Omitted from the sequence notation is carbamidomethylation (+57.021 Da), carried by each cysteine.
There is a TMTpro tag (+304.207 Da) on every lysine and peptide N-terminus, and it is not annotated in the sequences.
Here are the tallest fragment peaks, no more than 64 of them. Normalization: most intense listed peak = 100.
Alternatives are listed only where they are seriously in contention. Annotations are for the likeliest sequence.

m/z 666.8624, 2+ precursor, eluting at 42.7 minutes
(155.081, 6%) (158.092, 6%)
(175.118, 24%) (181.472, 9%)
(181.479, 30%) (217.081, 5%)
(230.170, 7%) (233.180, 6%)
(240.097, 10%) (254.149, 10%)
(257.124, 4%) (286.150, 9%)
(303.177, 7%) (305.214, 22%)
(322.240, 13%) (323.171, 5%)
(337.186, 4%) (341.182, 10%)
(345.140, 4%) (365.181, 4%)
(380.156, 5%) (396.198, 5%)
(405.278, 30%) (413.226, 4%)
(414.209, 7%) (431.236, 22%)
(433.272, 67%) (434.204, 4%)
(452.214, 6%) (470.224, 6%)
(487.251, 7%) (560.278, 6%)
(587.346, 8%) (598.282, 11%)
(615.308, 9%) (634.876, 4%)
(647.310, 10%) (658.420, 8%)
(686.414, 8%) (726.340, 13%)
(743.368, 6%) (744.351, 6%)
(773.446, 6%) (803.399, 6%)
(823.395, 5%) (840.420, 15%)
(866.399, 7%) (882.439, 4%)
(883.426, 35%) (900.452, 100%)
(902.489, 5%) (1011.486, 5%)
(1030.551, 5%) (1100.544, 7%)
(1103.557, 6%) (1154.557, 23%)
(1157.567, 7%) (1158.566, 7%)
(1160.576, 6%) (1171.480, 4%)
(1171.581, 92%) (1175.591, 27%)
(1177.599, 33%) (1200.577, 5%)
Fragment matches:
175.118	y(1)
303.177	y(2)
431.236	y(3)
560.278	y(4)
647.310	y(5)
803.399	y(7)
900.452	y(8)
433.272	b(1)
587.346	b(3)
686.414	b(4)
773.446	b(5)
902.489	b(6)
1030.551	b(7)
158.092	y(1)-NH3
286.150	y(2)-NH3
413.226	y(3)-H2O
414.209	y(3)-NH3
365.181	y(6)-NH3++
882.439	y(8)-H2O
883.426	y(8)-NH3
405.278	a(1)
658.420	a(4)
155.081	PG internal
217.081	SE internal
254.149	PGV internal
257.124	QQ internal
341.182	PGVS internal
345.140	SEQ internal
470.224	PGVSE internal
598.282	PGVSEQ internal
305.214	intact tag
Proposed peptide: QPGVSEQQR
Match confidence: very strong
Close rivals: -
Modifications: only the fixed ones; Formula: C49[13C]7H94N16[15N]2O19; Precursor mass error: -1.2 ppm; Share of listed intensity explained: 54%; Measured neutral mass: 1331.710 Da

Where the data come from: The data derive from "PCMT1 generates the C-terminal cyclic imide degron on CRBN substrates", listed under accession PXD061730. Species listed for the study: Homo sapiens and Mus musculus. Sample conditions: run type: fraction series; material: hippocampus; tmt channels: wild type and Crbn knockout mice (4 each); fraction: 10. Digestion: trypsin. Acquired on Orbitrap Eclipse with HCD.